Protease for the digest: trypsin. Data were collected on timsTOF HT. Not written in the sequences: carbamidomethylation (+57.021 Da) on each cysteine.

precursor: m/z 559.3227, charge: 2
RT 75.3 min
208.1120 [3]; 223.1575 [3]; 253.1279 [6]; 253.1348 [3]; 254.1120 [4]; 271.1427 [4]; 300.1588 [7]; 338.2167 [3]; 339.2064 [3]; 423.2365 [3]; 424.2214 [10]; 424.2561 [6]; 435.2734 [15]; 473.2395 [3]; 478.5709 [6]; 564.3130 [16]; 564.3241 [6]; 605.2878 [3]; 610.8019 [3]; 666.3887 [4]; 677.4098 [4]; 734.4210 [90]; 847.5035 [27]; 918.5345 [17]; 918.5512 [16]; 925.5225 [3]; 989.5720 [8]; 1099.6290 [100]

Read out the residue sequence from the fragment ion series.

The precursor sits at m/z 559.3227 with charge 2+, so the neutral mass is 1116.631 Da.

y series (read from the C-terminus; start 19.018, water plus a proton):
y 435.2734: +416.2556 = an unassigned stretch
y 564.3130: +129.0396 = E
y 677.4098: +113.0968 = L/I
y 734.4210: +57.0112 = G
y 847.5035: +113.0825 = L/I
y 918.5345: +71.0310 = A
y 989.5720: +71.0375 = A
The last y ion falls 128.07 short of MH+, which corresponds to Q

Together the steps give QAALGLE[416.2556 Da], with each open stretch written as its mass. L is written for L/I.

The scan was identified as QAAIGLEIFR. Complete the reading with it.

416.2556: IFR, 416.254 by calculation
Calculated mass 1116.629 Da; observed 1116.631 Da.

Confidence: firm, 99%
Peaks accounted for: 435.2734 = y3; 564.3130 = y4; 677.4098 = y5; 339.2064 = y5 2+; 734.4210 = y6; 847.5035 = y7; 424.2561 = y7 2+; 918.5345 = y8; 989.5720 = y9; 271.1427 = b3; 253.1279 = b3-H2O; 254.1120 = b3-NH3; 423.2365 = b5-H2O; 424.2214 = b5-NH3; 925.5225 = b9-H2O